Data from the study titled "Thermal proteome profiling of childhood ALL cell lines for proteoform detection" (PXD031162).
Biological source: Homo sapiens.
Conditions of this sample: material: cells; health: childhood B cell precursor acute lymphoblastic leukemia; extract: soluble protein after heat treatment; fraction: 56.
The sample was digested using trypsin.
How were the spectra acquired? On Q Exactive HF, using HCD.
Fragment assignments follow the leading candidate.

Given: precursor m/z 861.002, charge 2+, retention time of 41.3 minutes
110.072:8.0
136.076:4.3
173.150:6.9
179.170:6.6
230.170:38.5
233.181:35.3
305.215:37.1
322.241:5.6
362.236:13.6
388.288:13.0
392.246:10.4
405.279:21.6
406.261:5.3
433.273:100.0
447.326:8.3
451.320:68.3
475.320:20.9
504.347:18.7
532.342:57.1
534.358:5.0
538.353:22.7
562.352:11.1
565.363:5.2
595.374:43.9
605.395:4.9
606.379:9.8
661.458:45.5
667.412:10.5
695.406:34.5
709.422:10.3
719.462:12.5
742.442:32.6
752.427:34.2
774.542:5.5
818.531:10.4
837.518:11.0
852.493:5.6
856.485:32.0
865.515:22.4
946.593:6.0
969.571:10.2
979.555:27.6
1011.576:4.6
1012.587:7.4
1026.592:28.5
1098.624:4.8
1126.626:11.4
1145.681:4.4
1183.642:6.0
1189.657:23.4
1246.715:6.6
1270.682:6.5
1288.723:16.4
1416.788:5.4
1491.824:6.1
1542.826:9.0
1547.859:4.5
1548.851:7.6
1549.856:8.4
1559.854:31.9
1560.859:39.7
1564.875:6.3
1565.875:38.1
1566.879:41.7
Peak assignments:
451.320	y1 +K[+304.2071]
538.353	y2 +S
595.374	y3 +G
742.442	y4 +F
856.485	y5 +N
969.571	y6 +L
1026.592	y7 +G
1189.657	y8 +Y
1288.723	y9 +V
433.273	b1 +[+304.2071]-Q
532.342	b2 +V
695.406	b3 +Y
752.427	b4 +G
865.515	b5 +L
979.555	b6 +N
1126.626	b7 +F
1183.642	b8 +G
1270.682	b9 +S
405.279	a1
504.347	a2
667.412	a3
837.518	a5
1098.624	a7
852.493	precursor-NH3++
136.076	imm(Y)
305.215	cleaved tag
Peptide: [+304.2071]-QVYGLNFGSK[+304.2071] (confidence 99%)
Chemical formula: C67[13C]14H127N15[15N]4O21
Calculated mass: 1719.9805 Da
Explained intensity: 57%
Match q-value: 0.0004
Protein's organism: Homo sapiens
Measured neutral mass: 1719.989 Da
Residues whose order the peaks leave open: none